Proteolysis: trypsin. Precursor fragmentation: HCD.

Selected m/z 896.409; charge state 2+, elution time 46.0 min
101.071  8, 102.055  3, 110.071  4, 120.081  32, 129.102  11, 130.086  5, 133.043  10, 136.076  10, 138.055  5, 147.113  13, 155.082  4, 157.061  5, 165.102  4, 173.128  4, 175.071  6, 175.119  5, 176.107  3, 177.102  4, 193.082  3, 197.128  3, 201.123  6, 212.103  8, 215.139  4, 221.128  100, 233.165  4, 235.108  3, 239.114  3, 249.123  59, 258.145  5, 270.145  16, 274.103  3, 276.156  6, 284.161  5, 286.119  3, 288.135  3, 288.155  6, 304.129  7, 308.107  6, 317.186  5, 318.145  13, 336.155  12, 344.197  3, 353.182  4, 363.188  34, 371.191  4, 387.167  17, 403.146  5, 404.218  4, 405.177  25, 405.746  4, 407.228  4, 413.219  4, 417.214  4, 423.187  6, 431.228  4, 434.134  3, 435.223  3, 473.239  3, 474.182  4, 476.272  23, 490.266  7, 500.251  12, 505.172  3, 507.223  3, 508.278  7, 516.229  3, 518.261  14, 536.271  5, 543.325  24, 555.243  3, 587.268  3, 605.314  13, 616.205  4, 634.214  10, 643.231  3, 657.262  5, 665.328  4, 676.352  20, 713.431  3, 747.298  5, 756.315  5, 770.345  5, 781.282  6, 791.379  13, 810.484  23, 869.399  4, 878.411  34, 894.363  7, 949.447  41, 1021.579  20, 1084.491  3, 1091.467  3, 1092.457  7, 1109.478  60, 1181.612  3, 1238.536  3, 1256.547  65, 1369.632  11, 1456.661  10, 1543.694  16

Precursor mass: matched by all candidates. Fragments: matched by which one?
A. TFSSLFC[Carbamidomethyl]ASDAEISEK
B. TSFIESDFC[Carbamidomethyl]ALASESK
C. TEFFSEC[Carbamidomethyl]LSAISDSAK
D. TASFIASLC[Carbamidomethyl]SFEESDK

Select A (TFSSLFC[Carbamidomethyl]ASDAEISEK). How many b and y ions match? 19 for A, 4 for B, 1 for C and 1 for D.

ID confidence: 0.99
Identified fragments: 102.055 = imm E, 120.081 = imm F, 129.102 = y1-H2O, 130.086 = y1-NH3, 133.043 = imm C(cam), 147.113 = y1, 157.061 = internal SS-H2O, 173.128 = internal SL-CO, 175.071 = internal SS, 201.123 = internal SL, 221.128 = a2, 235.108 = internal FS, 249.123 = b2, 258.145 = y2-H2O, 270.145 = internal SSL-H2O, 274.103 = internal ASD, 276.156 = y2, 288.155 = internal SSL, 308.107 = internal FC[Carbamidomethyl], 318.145 = b3-H2O, 336.155 = b3, 363.188 = y3, 403.146 = internal SDAE, 405.177 = b4-H2O, 423.187 = b4, 434.134 = internal C[Carbamidomethyl]ASD, 435.223 = internal FSSL, 476.272 = y4, 508.278 = a5, 518.261 = b5-H2O, 536.271 = b5, 555.243 = y10^2+, 605.314 = y5, 665.328 = b6-H2O, 676.352 = y6, 791.379 = y7, 878.411 = y8, 949.447 = y9, 1091.467 = y10-H2O, 1092.457 = y10-NH3, 1109.478 = y10, 1238.536 = y11-H2O, 1256.547 = y11, 1369.632 = y12, 1456.661 = y13, 1543.694 = y14